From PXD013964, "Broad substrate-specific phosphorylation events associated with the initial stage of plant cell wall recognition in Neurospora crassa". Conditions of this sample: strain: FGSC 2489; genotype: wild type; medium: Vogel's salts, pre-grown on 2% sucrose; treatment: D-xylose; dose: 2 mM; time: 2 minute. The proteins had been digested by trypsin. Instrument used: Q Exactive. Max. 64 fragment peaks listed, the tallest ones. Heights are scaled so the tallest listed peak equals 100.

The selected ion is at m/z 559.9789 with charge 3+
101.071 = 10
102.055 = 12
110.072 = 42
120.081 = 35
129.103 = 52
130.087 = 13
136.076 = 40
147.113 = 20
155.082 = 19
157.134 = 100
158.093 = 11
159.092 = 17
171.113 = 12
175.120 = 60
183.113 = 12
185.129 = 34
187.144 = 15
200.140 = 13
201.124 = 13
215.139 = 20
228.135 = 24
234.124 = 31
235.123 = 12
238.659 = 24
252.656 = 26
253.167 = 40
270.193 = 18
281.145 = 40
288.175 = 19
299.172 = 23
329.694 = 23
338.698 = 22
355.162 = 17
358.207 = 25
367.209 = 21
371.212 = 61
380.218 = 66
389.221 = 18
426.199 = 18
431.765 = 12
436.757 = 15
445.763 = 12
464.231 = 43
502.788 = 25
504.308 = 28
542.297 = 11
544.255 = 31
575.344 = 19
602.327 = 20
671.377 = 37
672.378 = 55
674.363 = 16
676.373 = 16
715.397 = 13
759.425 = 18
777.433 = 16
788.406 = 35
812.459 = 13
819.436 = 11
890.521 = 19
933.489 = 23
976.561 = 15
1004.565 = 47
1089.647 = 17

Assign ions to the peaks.
175.120 → y1
464.231 → y4
281.145 → y5++
674.363 → y6
788.406 → y7
270.193 → b2
504.308 → b4
252.656 → b4++
575.344 → b5
288.175 → b5++
338.698 → b6++
777.433 → b7
389.221 → b7++
890.521 → b8
445.763 → b8++
1004.565 → b9
502.788 → b9++
158.093 → y1-NH3
544.255 → y5-NH3
253.167 → b2-NH3
329.694 → b6-H2O++
759.425 → b7-H2O
380.218 → b7-H2O++
436.757 → b8-H2O++
155.082 → int. PG
187.144 → int. TL-CO
200.140 → int. LN-CO
215.139 → int. TL
228.135 → int. LN
110.072 → imm(H)

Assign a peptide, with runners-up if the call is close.
#1 IRPHATTLNIPGMTR 0.99

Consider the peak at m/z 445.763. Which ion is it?
The identity of the m/z 445.763 peak is b8++: the first 8 residues (IRPHATTL), charge 2+.